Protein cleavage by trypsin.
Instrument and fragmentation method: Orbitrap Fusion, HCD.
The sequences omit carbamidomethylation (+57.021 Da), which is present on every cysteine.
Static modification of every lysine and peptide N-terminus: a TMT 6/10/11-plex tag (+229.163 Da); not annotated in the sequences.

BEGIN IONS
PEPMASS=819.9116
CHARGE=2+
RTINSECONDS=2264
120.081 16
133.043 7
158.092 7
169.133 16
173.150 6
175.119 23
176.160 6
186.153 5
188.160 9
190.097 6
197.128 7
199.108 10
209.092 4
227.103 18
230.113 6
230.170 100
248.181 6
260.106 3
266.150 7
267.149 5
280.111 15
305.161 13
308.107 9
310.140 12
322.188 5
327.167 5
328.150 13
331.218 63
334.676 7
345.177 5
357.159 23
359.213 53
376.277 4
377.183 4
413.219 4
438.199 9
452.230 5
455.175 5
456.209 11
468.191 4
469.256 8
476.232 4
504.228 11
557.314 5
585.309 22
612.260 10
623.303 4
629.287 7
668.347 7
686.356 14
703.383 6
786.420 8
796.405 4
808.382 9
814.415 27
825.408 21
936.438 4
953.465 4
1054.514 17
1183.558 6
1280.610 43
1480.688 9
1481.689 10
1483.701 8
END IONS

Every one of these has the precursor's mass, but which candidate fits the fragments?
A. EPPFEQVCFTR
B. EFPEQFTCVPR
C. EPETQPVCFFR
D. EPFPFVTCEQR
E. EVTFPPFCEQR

EPETQPVCFFR, labeled C. Matched b and y ions by option: 4 for A, 3 for B, 13 for C, 4 for D and 3 for E.

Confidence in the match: 99%
Labelled peaks: 120.08 (imm. F), 133.04 (imm. C(cam)), 158.09 (y1-NH3), 169.13 (int. PV-CO), 175.12 (y1), 197.13 (int. PV), 199.11 (int. PE-CO), 209.09 (int. PE-H2O), 227.10 (int. PE), 230.11 (int. TQ), 230.17 (intact tag), 260.11 (int. VC), 280.11 (int. CF-CO), 305.16 (y2-NH3), 308.11 (int. CF), 310.14 (int. PET-H2O), 322.19 (y2), 327.17 (int. TQP), 328.15 (int. PET), 331.22 (a1), 357.16 (int. PVC), 359.21 (b1), 452.23 (y3-NH3), 455.18 (int. CFF), 456.21 (int. PETQ), 469.26 (y3), 504.23 (int. PVCF), 557.31 (a3), 585.31 (b3), 612.26 (y4-NH3), 629.29 (y4), 668.35 (b4-H2O), 686.36 (b4), 786.42 (a5), 796.41 (b5-H2O), 808.38 (y6-NH3), 814.42 (b5), 825.41 (y6), 936.44 (y7-NH3), 953.47 (y7), 1054.51 (y8), 1183.56 (y9), 1280.61 (y10)